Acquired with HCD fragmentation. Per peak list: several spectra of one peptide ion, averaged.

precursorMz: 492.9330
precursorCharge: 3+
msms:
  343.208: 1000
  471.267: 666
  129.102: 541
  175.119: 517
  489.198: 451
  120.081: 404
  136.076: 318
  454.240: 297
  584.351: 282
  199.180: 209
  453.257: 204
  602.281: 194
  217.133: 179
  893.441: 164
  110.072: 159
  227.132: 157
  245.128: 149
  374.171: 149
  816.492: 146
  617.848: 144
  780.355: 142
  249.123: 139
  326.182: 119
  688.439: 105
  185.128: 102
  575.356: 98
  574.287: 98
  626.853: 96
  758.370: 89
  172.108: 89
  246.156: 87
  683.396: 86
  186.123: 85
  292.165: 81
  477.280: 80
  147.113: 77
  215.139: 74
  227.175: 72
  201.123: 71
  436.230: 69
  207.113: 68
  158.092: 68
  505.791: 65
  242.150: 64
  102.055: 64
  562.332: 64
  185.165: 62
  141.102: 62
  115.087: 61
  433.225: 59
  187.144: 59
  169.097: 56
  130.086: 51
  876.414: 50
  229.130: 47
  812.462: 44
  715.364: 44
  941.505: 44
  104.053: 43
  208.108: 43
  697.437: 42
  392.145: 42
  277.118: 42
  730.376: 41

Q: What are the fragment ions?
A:
ion	m/z
y1 +R	175.119
y2 +A	246.156
y3 +P	343.208
y3++	172.108
y4 +Q	471.267
y5 +I	584.351
y6 +L	697.437
y7 +D	812.462
y8 +E	941.505
b2 +YK	292.165
b6	780.355
b7 +L	893.441
y1-NH3	158.092
y2-NH3	229.130
y3-NH3	326.182
y4-H2O	453.257
y4-NH3	454.240
b7-NH3	876.414
int PA-CO	141.102
int PA	169.097
int LI-CO	199.180
int PF-CO	217.133
int LI	227.175
int IQ	242.150
int PF	245.128
int FE-CO	249.123
int FE	277.118
int PFE	374.171
int FED	392.145
int PFED	489.198
int PFEDL	602.281
int PFEDLI	715.364
immonium E	102.055
immonium F	120.081
immonium Y	136.076

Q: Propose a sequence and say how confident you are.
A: YKPFEDLIQPAR - almost certain, 98%

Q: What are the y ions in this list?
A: y1, y2, y3, y4, y5, y6, y7 and y8.